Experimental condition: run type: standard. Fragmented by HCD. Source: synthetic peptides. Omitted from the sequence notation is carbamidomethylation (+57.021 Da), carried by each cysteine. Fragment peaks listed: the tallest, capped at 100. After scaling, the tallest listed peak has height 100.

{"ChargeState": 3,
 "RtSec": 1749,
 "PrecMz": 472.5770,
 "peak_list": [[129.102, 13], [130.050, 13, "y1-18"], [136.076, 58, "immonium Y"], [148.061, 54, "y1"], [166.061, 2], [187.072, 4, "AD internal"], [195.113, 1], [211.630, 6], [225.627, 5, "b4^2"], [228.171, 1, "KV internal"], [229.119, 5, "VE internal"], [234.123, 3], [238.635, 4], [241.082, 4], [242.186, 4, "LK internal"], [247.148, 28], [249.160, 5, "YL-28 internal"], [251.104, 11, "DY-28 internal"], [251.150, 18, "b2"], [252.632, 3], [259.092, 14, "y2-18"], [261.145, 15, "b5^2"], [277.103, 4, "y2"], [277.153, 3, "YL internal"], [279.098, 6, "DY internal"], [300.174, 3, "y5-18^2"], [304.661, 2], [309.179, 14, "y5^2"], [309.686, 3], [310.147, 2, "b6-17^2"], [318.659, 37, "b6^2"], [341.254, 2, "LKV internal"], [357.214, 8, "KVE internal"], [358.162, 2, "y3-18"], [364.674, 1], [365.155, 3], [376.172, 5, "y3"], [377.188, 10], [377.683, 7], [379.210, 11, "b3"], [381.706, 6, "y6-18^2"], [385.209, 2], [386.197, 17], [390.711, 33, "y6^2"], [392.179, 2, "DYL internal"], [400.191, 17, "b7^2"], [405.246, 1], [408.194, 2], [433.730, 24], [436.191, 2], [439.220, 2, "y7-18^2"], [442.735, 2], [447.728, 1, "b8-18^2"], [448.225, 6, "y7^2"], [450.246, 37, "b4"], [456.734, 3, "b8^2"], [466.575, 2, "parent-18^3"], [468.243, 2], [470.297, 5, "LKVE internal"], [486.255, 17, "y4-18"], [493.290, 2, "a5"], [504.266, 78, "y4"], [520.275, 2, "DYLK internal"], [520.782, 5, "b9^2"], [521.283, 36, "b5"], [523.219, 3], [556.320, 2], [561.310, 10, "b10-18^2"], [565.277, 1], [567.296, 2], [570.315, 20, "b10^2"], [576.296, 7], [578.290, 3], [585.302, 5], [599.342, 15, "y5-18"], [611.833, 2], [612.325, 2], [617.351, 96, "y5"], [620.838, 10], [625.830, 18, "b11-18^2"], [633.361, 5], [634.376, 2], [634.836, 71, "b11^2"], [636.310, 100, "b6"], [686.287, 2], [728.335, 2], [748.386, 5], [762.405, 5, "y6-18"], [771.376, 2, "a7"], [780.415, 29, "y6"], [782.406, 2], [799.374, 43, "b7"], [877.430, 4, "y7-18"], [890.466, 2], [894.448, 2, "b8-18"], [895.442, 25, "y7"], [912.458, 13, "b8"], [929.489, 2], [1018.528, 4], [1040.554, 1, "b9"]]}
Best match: IHQAADYLKVEE
How sure: confident, 99%
Other candidates: none close
Mods: none | Chemical formula: C63H98N16O21 | Theoretical neutral mass: 1414.7092 Da | Explained intensity: 83% | Bonds covered: 10 of 11 | Precursor neutral mass: 1414.709 Da | Residues the ladder does not order: I1-H2